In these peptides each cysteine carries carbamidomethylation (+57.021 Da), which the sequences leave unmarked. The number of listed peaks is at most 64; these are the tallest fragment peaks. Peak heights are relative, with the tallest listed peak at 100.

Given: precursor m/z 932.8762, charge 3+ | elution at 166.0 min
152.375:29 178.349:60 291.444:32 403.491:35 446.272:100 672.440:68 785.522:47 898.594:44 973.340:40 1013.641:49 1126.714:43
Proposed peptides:
- GLQFASFVVQFYGLLLDLLLLGLTR, probability 0.90
Modifications: none
Calculated mass: 2795.5990 Da
Matched intensity: 64%
Bonds covered: 6 of 24
Stretches of unproven order: G1-L15, G22-R25
Peak identities:
446.272: y4
672.440: y6
785.522: y7
898.594: y8
1013.641: y9
1126.714: y10

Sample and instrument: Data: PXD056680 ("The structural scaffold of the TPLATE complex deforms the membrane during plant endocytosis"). Taxon: Arabidopsis thaliana. The study determines the structure and flexibility of the plant TPLATE endocytic complex by integrative structural approaches including crosslinking mass spectrometry. The enzyme used for digestion was trypsin.